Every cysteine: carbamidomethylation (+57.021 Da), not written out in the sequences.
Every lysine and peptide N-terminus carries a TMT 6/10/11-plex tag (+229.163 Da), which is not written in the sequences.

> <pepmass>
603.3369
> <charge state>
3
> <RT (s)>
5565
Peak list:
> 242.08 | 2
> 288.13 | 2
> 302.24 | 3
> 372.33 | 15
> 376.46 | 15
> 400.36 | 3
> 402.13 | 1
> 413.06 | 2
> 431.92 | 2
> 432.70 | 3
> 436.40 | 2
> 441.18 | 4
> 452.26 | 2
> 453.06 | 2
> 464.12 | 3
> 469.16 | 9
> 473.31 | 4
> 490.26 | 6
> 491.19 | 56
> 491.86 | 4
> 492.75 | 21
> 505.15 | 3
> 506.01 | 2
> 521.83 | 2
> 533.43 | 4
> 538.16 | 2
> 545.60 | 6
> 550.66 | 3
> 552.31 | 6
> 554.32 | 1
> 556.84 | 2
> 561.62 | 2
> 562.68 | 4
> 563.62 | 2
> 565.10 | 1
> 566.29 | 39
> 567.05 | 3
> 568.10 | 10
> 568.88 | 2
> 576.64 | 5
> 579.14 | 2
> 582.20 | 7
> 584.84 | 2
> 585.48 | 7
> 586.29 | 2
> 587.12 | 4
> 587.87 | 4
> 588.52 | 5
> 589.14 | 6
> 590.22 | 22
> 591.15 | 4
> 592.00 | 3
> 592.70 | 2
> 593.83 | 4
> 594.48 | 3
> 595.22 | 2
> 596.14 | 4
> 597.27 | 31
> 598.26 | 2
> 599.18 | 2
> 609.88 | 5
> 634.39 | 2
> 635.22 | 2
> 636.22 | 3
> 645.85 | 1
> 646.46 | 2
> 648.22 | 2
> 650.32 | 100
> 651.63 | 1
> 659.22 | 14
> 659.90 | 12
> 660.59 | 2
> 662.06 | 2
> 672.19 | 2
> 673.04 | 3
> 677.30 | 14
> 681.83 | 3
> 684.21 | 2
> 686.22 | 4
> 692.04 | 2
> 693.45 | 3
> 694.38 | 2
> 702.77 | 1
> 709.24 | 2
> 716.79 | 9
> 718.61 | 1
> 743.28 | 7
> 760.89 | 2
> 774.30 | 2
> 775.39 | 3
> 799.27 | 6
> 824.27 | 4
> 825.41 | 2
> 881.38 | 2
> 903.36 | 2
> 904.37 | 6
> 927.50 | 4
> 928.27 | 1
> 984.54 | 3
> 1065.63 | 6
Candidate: NDQVLQGFSVDK (prob. 99%)
Modified residues: only the fixed ones; Elemental formula: C74[13C]8H132N18[15N]2O25; Calculated mass: 1806.9882 Da; Mass error: +0.4 ppm; Intensity explained: 56%; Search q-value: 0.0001; Taxon: Mus musculus; Precursor neutral mass: 1806.989 Da
Interpreted peaks: 376.46 [y1], 491.19 [y2], 492.75 [b7++], 566.29 [b8++], 587.12 [b3], 590.22 [y3], 591.15 [y3 isotope], 597.27 [precursor-H2O+++], 650.32 [b10-H2O++], 659.22 [b10++ or y4-H2O], 677.30 [y4], 686.22 [b4], 716.79 [b11++], 799.27 [b5], 824.27 [y5], 825.41 [y5 isotope], 927.50 [b6], 984.54 [b7]

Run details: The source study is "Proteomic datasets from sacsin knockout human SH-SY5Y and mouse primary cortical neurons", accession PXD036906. This one is from Mus musculus. The enzyme used for digestion was trypsin. The fragments were produced by CID. MS2 resolution: low (0.5 m/z tolerance).